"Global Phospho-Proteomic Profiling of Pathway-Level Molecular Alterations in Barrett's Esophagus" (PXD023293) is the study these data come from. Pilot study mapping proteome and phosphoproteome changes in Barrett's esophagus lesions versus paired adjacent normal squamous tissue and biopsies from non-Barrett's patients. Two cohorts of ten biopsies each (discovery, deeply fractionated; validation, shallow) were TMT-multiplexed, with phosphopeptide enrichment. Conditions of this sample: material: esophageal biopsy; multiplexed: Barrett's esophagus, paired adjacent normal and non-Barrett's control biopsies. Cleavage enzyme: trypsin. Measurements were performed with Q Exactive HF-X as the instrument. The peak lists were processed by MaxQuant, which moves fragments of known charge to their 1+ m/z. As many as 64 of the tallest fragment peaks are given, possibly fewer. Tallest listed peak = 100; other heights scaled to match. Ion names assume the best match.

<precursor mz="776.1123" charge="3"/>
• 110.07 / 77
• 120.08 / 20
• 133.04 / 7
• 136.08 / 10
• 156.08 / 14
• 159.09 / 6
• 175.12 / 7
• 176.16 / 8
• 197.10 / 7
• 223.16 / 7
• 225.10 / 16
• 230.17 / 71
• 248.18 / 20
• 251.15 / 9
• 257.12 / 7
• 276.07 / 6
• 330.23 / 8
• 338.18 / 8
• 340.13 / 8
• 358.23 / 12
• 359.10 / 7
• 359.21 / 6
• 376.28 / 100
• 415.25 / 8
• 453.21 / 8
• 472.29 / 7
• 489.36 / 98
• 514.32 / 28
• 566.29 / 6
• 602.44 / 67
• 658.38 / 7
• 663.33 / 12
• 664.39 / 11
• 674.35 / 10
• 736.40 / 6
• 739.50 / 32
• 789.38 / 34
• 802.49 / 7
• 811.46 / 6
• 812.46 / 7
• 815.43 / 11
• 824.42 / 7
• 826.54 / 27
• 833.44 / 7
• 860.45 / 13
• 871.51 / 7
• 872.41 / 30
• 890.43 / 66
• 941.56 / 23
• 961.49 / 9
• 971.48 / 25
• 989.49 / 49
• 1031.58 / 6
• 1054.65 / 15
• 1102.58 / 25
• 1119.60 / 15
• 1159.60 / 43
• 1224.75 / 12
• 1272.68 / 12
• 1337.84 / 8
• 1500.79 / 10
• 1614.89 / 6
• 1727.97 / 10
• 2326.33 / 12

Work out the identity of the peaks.
y1 +K(tmt) 376.28 | y2 +I 489.36 | y3 +L 602.44 | y4 +H 739.50 | y5 +S 826.54 | y6 +D 941.56 | y7 +L 1054.65 | y9 +GL 1224.75 | y10 +L 1337.84 | b1 +(tmt)-Q 358.23 | b2 +G 415.25 | b3 +V 514.32 | b4 +C(cam) 674.35 | b5 +D 789.38 | b6 +T 890.43 | b7 +V 989.49 | b8 +L 1102.58 | b9 +G 1159.60 | b10 +L 1272.68 | b12 +LD 1500.79 | b6-H2O 872.41 | b7-H2O 971.48 | a1 330.23 | a7 961.49 | prec 2326.33 | int(SH-CO) 197.10 | int(HL-CO) 223.16 | int(SH) 225.10 | int(HL) 251.15 | int(C(cam)D) 276.07 | int(SHL) 338.18 | int(DSH) 340.13 | int(LDSH) 453.21 | Imm-H 110.07 | Imm-C(cam) 133.04 | intact tag 230.17

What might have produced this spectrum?
(tmt)-QGVC(cam)DTVLGLLDSHLIK(tmt)
Confidence: 99%

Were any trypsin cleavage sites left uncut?
Zero missed sites.

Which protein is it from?
14-3-3 protein sigma (SFN, P31947), residues 93 to 109.